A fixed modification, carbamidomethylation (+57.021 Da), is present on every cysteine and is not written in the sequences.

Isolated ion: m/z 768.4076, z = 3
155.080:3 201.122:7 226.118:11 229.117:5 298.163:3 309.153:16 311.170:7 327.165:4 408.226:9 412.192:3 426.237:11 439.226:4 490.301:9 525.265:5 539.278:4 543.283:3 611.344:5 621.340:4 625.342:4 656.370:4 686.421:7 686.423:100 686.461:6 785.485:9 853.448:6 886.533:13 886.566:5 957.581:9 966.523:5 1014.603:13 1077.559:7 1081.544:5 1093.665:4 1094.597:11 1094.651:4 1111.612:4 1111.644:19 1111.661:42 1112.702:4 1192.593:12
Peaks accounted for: {"490.301": "y4+", "686.421": "y6+", "785.485": "y7+", "886.533": "y8+", "957.581": "y9+", "1014.603": "y10+", "1111.644": "y11+", "229.117": "b2+", "543.283": "b5+", "656.370": "b6+", "611.344": "y12-H2O++", "525.265": "b5-H2O+", "853.448": "b8-H3PO4+", "966.523": "b9-H3PO4+", "1094.597": "b10-H3PO4+", "201.122": "a2+", "226.118": "int PGA", "327.165": "int PGAT", "426.237": "int PGATV"}
Peptide: IDISNLQS(ph)LQPGATVPVTLTR
Confidence: 95%
Mods: phosphorylation on S8
Molecular formula: C97H168N27O35P
Intensity explained: 39%
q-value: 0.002
Neutral mass: 2302.201 Da

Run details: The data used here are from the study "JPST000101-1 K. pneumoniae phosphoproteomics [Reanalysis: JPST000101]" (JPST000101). The analysed material came from Klebsiella pneumoniae. The sample: extract: phosphopeptide enrichment. Protein cleavage by trypsin. For these measurements the instrument was TripleTOF 5600.